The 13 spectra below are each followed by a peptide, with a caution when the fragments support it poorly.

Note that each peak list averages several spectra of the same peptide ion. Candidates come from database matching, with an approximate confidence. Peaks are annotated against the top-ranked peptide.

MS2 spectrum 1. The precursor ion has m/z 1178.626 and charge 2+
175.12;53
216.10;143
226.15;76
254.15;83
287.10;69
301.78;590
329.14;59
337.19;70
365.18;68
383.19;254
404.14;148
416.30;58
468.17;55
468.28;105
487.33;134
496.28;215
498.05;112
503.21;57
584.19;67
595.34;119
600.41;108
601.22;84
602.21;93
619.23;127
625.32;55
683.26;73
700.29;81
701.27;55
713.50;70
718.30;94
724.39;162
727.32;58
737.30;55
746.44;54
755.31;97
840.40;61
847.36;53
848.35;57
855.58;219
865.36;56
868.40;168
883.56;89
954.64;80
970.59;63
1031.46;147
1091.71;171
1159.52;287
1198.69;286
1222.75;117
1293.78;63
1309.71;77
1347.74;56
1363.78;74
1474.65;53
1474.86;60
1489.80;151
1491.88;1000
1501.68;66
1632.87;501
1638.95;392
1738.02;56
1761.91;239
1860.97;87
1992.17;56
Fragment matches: 216.10 -> b2, 329.14 -> int(NDV), 404.14 -> int(SSND), 416.30 -> y3, 487.33 -> y4, 600.41 -> y5, 601.22 -> b6-H2O, 602.21 -> b6-NH3, 619.23 -> b6, 700.29 -> b7-H2O, 701.27 -> b7-NH3, 713.50 -> y6, 718.30 -> b7, 746.44 -> y14++, 847.36 -> b8-H2O, 848.35 -> b8-NH3, 855.58 -> y8, 865.36 -> b8, 954.64 -> y9, 1091.71 -> y10, 1222.75 -> y11, 1293.78 -> y12, 1474.86 -> y14-NH3, 1491.88 -> y14, 1501.68 -> b14, 1638.95 -> y15, 1738.02 -> y16
Best candidate: SQSSNDVFPTAMHVAALLALRK (prob. 0.99)

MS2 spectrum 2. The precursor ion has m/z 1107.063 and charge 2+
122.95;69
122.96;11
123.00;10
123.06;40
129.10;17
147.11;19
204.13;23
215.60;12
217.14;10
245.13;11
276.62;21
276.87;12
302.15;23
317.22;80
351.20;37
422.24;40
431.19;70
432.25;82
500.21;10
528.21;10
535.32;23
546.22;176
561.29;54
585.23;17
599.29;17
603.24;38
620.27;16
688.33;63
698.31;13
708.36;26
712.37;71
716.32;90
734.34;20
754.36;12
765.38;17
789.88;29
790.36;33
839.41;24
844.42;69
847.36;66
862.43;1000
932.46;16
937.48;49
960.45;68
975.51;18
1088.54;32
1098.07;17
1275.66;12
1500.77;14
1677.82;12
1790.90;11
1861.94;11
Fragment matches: 129.10 -> y1-H2O, 147.11 -> y1, 204.13 -> y2, 351.20 -> y3, 422.24 -> y4, 535.32 -> y5, 561.29 -> b11++, 599.29 -> b5, 712.37 -> b6, 937.48 -> b9
Best candidate: RQANELPGAPSQ(deam)EEAVIAFGK (prob. 0.50); else RQAN(deam)ELPGAPSQEEAVIAFGK (prob. 0.40)

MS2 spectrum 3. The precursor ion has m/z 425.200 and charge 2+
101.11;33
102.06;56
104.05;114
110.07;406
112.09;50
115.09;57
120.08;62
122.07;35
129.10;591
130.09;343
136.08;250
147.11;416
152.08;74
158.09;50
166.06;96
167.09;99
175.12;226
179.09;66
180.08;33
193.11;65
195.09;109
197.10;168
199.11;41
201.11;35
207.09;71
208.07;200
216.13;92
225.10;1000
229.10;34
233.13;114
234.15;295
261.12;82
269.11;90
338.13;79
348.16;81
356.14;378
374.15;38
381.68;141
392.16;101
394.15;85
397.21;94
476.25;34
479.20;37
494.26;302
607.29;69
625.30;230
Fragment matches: 101.11 -> K immonium, 104.05 -> M immonium, 110.07 -> H immonium, 129.10 -> y1-H2O, 130.09 -> y1-NH3, 136.08 -> Y immonium, 147.11 -> y1, 197.10 -> a2, 201.11 -> int(MP-CO), 207.09 -> b2-H2O, 216.13 -> y2-H2O, 225.10 -> b2, 229.10 -> int(MP), 233.13 -> int(PY-CO), 234.15 -> y2, 261.12 -> int(PY), 269.11 -> int(HM), 338.13 -> b3-H2O, 348.16 -> int(PYS), 356.14 -> b3, 381.68 -> y6++, 392.16 -> int(MPY), 397.21 -> y3, 476.25 -> y4-H2O, 479.20 -> int(MPYS), 494.26 -> y4, 607.29 -> y5-H2O, 625.30 -> y5
Best candidate: SHMPYSK (prob. 0.99)

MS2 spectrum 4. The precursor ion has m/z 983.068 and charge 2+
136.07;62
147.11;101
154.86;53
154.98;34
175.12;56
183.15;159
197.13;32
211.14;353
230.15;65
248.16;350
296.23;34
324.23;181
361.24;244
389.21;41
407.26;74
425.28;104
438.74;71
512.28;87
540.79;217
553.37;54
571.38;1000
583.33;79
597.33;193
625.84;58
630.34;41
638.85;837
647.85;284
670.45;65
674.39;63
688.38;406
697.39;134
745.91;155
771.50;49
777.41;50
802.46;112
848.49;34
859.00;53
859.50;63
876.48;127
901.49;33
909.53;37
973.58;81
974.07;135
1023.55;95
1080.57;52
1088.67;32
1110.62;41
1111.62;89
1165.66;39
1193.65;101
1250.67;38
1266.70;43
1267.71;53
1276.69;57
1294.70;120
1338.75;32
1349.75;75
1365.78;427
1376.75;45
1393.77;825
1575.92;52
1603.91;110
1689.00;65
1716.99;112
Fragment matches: 147.11 -> y1, 230.15 -> y2-H2O, 248.16 -> y2, 324.23 -> int(PLI), 361.24 -> y3, 425.28 -> int(PLIT), 553.37 -> y5-H2O, 571.38 -> y5, 670.45 -> y6, 771.50 -> y7, 848.49 -> y15++, 859.50 -> b15++, 901.49 -> b16-NH3++, 974.07 -> parent-H2O++, 1088.67 -> y10, 1376.75 -> b12-H2O
Best candidate: RLHQN(deam)QVFGLTVPLITK (prob. 0.99)

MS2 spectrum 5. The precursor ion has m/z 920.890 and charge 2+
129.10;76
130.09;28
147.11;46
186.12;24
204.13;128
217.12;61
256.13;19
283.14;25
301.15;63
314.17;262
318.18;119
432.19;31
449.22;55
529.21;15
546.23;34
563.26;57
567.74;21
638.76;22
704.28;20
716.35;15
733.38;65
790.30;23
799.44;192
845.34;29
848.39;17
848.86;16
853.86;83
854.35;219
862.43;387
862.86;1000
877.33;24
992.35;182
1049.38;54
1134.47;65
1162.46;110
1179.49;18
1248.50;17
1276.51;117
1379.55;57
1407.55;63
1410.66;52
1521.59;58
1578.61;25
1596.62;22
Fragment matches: 129.10 -> y1-H2O, 130.09 -> y1-NH3, 147.11 -> y1, 186.12 -> y2-H2O, 204.13 -> y2, 301.15 -> y3-NH3, 318.18 -> y3, 432.19 -> y4-NH3, 449.22 -> y4, 546.23 -> y5-NH3, 563.26 -> y5, 567.74 -> y11-H2O++, 716.35 -> y7-NH3, 848.39 -> y8, 1134.47 -> y11-H2O
Best candidate: SC(cam)REGVC(cam)GSDGLNMNGK (prob. 0.90)

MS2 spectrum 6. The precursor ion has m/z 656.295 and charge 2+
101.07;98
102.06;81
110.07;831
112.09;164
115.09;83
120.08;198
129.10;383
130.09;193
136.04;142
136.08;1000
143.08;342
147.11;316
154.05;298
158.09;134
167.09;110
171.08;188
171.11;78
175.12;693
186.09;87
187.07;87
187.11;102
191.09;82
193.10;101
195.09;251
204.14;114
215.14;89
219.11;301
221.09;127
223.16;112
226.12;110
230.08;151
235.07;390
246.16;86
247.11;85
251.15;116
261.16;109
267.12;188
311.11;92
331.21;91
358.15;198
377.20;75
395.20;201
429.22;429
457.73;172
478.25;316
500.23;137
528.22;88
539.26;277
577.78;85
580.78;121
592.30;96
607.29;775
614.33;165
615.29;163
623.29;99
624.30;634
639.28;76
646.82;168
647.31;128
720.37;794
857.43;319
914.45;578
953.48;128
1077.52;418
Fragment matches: 102.06 -> E immonium, 110.07 -> H immonium, 112.09 -> R-NH3 immonium, 136.08 -> Y immonium, 158.09 -> y1-NH3, 167.09 -> int(GH-CO), 171.08 -> b2-CH4SO, 175.12 -> y1, 193.10 -> int(YG-CO), 195.09 -> int(GH), 221.09 -> int(YG), 223.16 -> int(HI-CO), 235.07 -> b2, 246.16 -> y2, 251.15 -> int(HI), 311.11 -> int(M(ox)Y), 358.15 -> int(YGH), 377.20 -> y3, 429.22 -> y7++, 457.73 -> y8++, 478.25 -> y4, 528.22 -> b5-CH4SO, 539.26 -> y9++, 607.29 -> y5, 624.30 -> parent-CH4SO++, 720.37 -> y6, 857.43 -> y7, 914.45 -> y8, 1077.52 -> y9
Best candidate: SM(ox)YGHIETMAR (prob. 0.99)

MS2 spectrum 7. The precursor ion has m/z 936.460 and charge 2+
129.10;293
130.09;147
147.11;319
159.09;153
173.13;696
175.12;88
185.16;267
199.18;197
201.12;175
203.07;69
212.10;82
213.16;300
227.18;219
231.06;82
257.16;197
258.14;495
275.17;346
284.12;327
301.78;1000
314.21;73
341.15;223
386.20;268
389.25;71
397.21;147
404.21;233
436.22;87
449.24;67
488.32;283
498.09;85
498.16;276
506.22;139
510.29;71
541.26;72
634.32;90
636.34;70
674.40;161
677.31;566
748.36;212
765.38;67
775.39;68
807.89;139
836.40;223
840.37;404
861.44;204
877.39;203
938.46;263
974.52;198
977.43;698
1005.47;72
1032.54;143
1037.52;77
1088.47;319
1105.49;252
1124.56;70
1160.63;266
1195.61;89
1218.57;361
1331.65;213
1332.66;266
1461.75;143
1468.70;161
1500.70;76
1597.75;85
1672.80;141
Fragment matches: 129.10 -> y1-H2O, 130.09 -> y1-NH3, 147.11 -> y1, 173.13 -> a2, 199.18 -> int(LL-CO), 201.12 -> b2, 212.10 -> int(GPG), 227.18 -> int(LL), 257.16 -> y2-H2O, 258.14 -> b3, 275.17 -> y2, 284.12 -> int(PGE), 341.15 -> int(GPGE), 386.20 -> y3-H2O, 397.21 -> int(PGEL), 404.21 -> y3, 510.29 -> int(PGELL), 541.26 -> b6, 636.34 -> b7-H2O, 677.31 -> y6, 807.89 -> y14++, 836.40 -> y15++, 840.37 -> y7, 977.43 -> y8, 1032.54 -> b10, 1088.47 -> y9-NH3, 1105.49 -> y9, 1195.61 -> b11, 1218.57 -> y10, 1331.65 -> y11, 1332.66 -> y11 M+1, 1468.70 -> b14, 1500.70 -> y13-NH3, 1597.75 -> b15
Best candidate: SLGPGELLQHYGTDEQK (prob. 0.99)

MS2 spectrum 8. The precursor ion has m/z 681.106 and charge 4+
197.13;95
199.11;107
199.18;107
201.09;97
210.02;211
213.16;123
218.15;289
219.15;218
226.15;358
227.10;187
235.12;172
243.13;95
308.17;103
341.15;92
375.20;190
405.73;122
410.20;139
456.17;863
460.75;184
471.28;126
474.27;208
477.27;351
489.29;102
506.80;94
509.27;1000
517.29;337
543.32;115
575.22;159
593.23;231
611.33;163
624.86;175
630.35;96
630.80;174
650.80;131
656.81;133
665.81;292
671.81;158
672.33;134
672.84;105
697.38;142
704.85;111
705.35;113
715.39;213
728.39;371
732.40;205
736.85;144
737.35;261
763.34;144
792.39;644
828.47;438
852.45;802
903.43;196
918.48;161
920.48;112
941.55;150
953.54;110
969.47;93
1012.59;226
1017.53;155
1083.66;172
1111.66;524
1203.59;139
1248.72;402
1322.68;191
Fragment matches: 197.13 -> int(VP), 199.11 -> int(PT), 218.15 -> y2, 226.15 -> int(PK), 227.10 -> int(PE), 235.12 -> int(HP), 308.17 -> int(AVH), 405.73 -> b8-H2O++, 460.75 -> y9++, 471.28 -> b9++, 477.27 -> y10-CH4SO++, 489.29 -> a5, 506.80 -> b10++, 509.27 -> y10++, 517.29 -> b5, 624.86 -> b12++, 697.38 -> b7-H2O, 705.35 -> y14-CH4SO++, 715.39 -> b7, 728.39 -> y8-CH4SO, 737.35 -> y14++, 792.39 -> y8, 828.47 -> b8, 920.48 -> y9, 941.55 -> b9, 953.54 -> y10-CH4SO, 1012.59 -> b10, 1017.53 -> y10, 1083.66 -> a11, 1111.66 -> b11, 1248.72 -> b12
Best candidate: RGFGVPTLIAVHPEN(deam)DPKGEGM(ox)AIAK (prob. 0.90)

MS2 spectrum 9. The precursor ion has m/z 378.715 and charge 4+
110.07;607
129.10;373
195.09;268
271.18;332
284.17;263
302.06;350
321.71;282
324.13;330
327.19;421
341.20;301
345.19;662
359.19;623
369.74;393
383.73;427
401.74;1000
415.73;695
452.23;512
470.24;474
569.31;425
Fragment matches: 110.07 -> H immonium, 129.10 -> y1-H2O, 195.09 -> int(GH), 284.17 -> y2, 324.13 -> int(EGH), 341.20 -> y3, 359.19 -> b6++, 415.73 -> b7++, 452.23 -> y4-H2O, 470.24 -> y4, 569.31 -> y5
Best candidate: RKGEM(ox)VLIVEGHK (prob. 0.99)

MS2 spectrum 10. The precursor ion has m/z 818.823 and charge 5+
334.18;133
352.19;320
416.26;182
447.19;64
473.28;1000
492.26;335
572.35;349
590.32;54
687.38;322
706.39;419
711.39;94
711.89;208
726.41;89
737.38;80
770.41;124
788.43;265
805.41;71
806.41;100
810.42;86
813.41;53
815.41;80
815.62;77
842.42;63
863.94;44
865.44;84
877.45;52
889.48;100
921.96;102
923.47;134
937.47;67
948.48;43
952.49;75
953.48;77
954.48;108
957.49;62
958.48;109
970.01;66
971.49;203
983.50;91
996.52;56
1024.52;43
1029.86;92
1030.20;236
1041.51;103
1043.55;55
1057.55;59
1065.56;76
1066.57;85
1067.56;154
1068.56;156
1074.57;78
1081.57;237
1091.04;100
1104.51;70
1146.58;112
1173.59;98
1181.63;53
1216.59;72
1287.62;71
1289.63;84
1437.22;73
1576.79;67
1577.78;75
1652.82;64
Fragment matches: 416.26 -> y4, 447.19 -> int(PFSD), 473.28 -> y5, 572.35 -> y6, 687.38 -> y7, 737.38 -> b20+++, 770.41 -> y8-H2O, 788.43 -> y8, 815.41 -> parent-NH3^5, 815.62 -> parent-NH3^5 M+1, 889.48 -> y9, 953.48 -> b26+++, 996.52 -> y29+++, 1030.20 -> b28+++, 1065.56 -> y21-H2O++, 1068.56 -> b19-NH3++, 1074.57 -> y21++, 1173.59 -> b32+++, 1181.63 -> y23++, 1216.59 -> b10, 1287.62 -> b11, 1289.63 -> y13
Best candidate: SKPFSDMYFLAAEKLN(deam)VPIGEILHVGDDLTTDVGGAIR (prob. 0.90)

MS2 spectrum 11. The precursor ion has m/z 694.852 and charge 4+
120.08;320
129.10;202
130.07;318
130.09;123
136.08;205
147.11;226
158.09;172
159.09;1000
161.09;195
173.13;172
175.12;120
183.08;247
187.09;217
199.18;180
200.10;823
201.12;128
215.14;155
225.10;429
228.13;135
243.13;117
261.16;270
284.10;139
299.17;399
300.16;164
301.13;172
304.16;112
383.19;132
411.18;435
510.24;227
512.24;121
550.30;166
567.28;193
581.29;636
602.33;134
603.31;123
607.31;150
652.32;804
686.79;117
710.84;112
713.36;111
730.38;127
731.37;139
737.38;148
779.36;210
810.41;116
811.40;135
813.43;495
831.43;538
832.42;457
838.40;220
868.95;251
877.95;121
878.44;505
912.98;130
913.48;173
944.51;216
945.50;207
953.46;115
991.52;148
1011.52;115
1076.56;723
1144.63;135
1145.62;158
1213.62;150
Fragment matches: 129.10 -> y1-H2O, 130.07 -> y2-NH3++, 130.09 -> y1-NH3, 136.08 -> Y immonium, 147.11 -> y1, 159.09 -> W immonium, 200.10 -> int(AQ), 215.14 -> int(EI-CO), 225.10 -> b2, 243.13 -> int(EI), 300.16 -> int(GEI), 301.13 -> int(WN), 411.18 -> b3, 510.24 -> b4, 512.24 -> b9++, 567.28 -> y4, 581.29 -> b5, 607.31 -> y10++, 652.32 -> b6, 737.38 -> y6, 810.41 -> a7, 813.43 -> y14++, 838.40 -> b7, 868.95 -> y15-NH3++, 912.98 -> y16++, 913.48 -> y16++ M+1, 1076.56 -> y9, 1213.62 -> y10
Best candidate: SHWVAAWNAQGEILHPEIAVYQEK (prob. 0.99)

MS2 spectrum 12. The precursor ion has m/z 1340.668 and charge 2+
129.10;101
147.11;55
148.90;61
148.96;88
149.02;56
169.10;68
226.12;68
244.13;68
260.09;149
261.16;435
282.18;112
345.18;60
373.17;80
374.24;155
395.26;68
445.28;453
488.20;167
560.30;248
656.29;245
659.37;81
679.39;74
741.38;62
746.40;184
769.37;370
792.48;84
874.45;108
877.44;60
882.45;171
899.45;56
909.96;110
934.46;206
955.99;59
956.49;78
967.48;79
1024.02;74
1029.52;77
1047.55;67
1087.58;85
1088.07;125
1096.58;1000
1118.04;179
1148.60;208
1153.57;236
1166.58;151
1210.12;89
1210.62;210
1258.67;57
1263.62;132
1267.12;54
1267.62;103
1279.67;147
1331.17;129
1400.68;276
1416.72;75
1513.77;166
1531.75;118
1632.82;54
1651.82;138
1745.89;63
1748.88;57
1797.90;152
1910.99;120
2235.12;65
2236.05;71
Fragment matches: 129.10 -> y1-H2O, 147.11 -> y1, 244.13 -> y2-H2O, 260.09 -> b3, 282.18 -> int(PAI), 345.18 -> a4, 373.17 -> b4, 374.24 -> int(IIF), 395.26 -> int(PAII), 445.28 -> int(AIIF), 488.20 -> b5, 656.29 -> b7, 679.39 -> int(PAIIFH), 741.38 -> a8, 769.37 -> b8, 882.45 -> b9, 956.49 -> y17++, 967.48 -> b18++, 1029.52 -> b10, 1088.07 -> y20-H2O++, 1118.04 -> b21++, 1153.57 -> b22++, 1166.58 -> b11, 1267.62 -> b24++, 1279.67 -> b12, 1416.72 -> b13, 1531.75 -> b14, 1632.82 -> b15, 1651.82 -> y15, 1745.89 -> b16
Best candidate: SGDIDPAIIFHLHDTLGMSVDAIN(deam)K (prob. 0.99)

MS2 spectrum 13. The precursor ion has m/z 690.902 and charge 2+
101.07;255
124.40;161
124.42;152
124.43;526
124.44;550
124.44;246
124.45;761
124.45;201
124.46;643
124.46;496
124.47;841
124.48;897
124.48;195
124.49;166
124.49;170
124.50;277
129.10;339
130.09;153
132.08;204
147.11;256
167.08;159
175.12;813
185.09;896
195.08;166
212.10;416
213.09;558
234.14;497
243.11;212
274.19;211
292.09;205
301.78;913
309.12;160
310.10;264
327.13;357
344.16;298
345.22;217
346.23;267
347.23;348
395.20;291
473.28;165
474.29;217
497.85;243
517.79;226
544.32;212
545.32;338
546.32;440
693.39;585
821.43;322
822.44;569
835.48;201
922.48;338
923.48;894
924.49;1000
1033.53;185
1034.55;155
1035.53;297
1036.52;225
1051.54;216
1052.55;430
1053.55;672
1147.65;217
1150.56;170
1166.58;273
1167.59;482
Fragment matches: 101.07 -> Q immonium, 129.10 -> y1-H2O, 130.09 -> y1-NH3, 147.11 -> y1, 234.14 -> y2, 347.23 -> y3, 517.79 -> b9++, 546.32 -> y5, 835.48 -> b7, 1147.65 -> b10
Best candidate: RVLHSLEQALSK (prob. 0.90)

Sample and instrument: The sample material stems from Escherichia coli. Fragmented by HCD.